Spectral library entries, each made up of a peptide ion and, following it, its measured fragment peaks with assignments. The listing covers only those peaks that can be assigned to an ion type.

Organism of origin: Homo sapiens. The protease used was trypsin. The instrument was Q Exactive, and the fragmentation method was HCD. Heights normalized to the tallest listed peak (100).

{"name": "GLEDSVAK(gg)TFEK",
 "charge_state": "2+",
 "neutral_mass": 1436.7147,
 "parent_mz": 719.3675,
 "mzs": [102.056, 120.081, 129.103, 130.087, 143.118, 147.113, 171.113, 203.066, 215.139, 227.067, 243.134, 245.078, 249.124, 258.146, 276.155, 300.156, 314.099, 314.183, 332.109, 415.182, 415.231, 423.225, 484.206, 502.215, 524.273, 620.303, 766.412, 837.449, 936.519, 1023.550, 1138.577, 1267.620],
 "intensities": [16, 7, 13, 9, 100, 19, 67, 4, 4, 8, 4, 13, 4, 12, 8, 6, 9, 5, 6, 5, 4, 13, 3, 5, 32, 3, 20, 50, 15, 17, 20, 9],
 "ion": ["imm E", "imm F", "y1-H2O", "y1-NH3", "a2", "y1", "b2", "internal DS", "internal LE-CO", "internal ED-H2O", "internal LE", "internal ED", "internal TF", "y2-H2O", "y2", "b3", "internal EDS-H2O", "internal AK(gg)", "internal EDS", "b4", "internal AK(gg)T", "y3", "b5-H2O", "b5", "y4", "internal K(gg)TFE", "y5", "y6", "y7", "y8", "y9", "y10"]}
Estimated probability: 99%

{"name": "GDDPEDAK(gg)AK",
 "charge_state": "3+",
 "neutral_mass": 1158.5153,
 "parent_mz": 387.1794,
 "mzs": [102.056, 129.103, 130.087, 145.061, 147.113, 173.056, 200.140, 201.124, 218.150, 270.072, 288.083, 342.130, 385.137, 427.723, 429.209, 436.729, 457.157, 460.289, 500.247, 531.324, 646.354, 757.390, 775.397],
 "intensities": [28, 90, 40, 61, 61, 100, 16, 13, 72, 8, 24, 32, 9, 9, 15, 52, 8, 39, 7, 41, 53, 14, 37],
 "ion": ["imm E", "y1-H2O", "y1-NH3", "a2", "y1", "b2", "y2-H2O", "y2-NH3", "y2", "b3-H2O", "b3", "internal DPE", "b4", "y7-H2O^2+", "internal DAK(gg)", "y7^2+", "internal DDPE", "y3", "internal DAK(gg)A", "y4", "y5", "y6-H2O", "y6"]}
Estimated probability: 99%